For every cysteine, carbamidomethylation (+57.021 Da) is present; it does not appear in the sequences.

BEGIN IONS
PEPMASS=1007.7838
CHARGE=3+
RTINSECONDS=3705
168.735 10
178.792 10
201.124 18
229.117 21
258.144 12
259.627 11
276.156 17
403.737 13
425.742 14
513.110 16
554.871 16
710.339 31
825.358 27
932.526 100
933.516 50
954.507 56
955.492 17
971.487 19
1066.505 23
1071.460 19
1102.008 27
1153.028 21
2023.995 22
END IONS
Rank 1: VEDSGTETAGTGTGTGSTGTGGTTIDYRDEK
Match probability: 0.60
Precursor neutral mass: 3020.330 Da
Peak identities: 201.124: a2 | 229.117: b2 | 258.144: y2-18 | 276.156: y2 | 710.339: y5 | 825.358: y6 | 1066.505: y22^2 | 1102.008: y23^2

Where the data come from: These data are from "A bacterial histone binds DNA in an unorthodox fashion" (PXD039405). Recorded for this sample: organism: Bdellovibrio bacteriovorus; material: cells; extract: whole cell extract; method: Q Exactive, HCD, 120 min gradient. The digest was prepared with trypsin. Fragmentation was done with HCD.